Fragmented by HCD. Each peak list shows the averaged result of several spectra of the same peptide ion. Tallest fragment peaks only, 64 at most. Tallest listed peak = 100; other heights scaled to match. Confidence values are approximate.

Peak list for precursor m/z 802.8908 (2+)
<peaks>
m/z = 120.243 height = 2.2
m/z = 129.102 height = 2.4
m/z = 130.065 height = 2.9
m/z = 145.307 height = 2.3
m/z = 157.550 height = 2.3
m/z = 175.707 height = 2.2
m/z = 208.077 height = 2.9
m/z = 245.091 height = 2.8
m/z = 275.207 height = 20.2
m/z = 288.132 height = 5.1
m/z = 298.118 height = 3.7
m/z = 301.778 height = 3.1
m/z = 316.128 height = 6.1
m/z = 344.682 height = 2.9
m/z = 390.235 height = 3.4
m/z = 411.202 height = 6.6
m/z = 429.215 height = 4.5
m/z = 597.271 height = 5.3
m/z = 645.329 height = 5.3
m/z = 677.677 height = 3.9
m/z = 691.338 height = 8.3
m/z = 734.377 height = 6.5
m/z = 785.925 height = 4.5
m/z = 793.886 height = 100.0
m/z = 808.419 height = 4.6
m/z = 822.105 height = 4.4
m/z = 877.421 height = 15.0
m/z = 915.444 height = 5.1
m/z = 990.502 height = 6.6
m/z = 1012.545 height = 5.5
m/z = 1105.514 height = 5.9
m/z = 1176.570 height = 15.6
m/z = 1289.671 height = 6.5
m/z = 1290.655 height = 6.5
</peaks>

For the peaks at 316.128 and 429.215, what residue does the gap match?
Measured gap 113.087 versus residue mass 113.084: a match to leucine or isoleucine (L/I).

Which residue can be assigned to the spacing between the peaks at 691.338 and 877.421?
The spacing of 186.083 matches tryptophan (W), whose residue mass is 186.079.

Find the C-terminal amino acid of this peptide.
Lysine (K)

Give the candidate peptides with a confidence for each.
1. EWLADIWWDDKK - 0.99

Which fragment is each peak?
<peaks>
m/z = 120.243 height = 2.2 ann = n/a
m/z = 129.102 height = 2.4 ann = y1-18
m/z = 130.065 height = 2.9 ann = n/a
m/z = 145.307 height = 2.3 ann = n/a
m/z = 157.550 height = 2.3 ann = n/a
m/z = 175.707 height = 2.2 ann = n/a
m/z = 208.077 height = 2.9 ann = n/a
m/z = 245.091 height = 2.8 ann = n/a
m/z = 275.207 height = 20.2 ann = y2
m/z = 288.132 height = 5.1 ann = a2
m/z = 298.118 height = 3.7 ann = b2-18
m/z = 301.778 height = 3.1 ann = n/a
m/z = 316.128 height = 6.1 ann = b2
m/z = 344.682 height = 2.9 ann = n/a
m/z = 390.235 height = 3.4 ann = y3
m/z = 411.202 height = 6.6 ann = b3-18
m/z = 429.215 height = 4.5 ann = b3
m/z = 597.271 height = 5.3 ann = b5-18
m/z = 645.329 height = 5.3 ann = y10^2
m/z = 677.677 height = 3.9 ann = n/a
m/z = 691.338 height = 8.3 ann = y5
m/z = 734.377 height = 6.5 ann = n/a
m/z = 785.925 height = 4.5 ann = n/a
m/z = 793.886 height = 100.0 ann = prec-18^2
m/z = 808.419 height = 4.6 ann = n/a
m/z = 822.105 height = 4.4 ann = n/a
m/z = 877.421 height = 15.0 ann = y6
m/z = 915.444 height = 5.1 ann = n/a
m/z = 990.502 height = 6.6 ann = y7
m/z = 1012.545 height = 5.5 ann = n/a
m/z = 1105.514 height = 5.9 ann = n/a
m/z = 1176.570 height = 15.6 ann = y9
m/z = 1289.671 height = 6.5 ann = n/a
m/z = 1290.655 height = 6.5 ann = n/a
</peaks>

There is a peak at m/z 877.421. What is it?
m/z 877.421 is due to y6, that is, the last 6 residues (WWDDKK), charge 1+.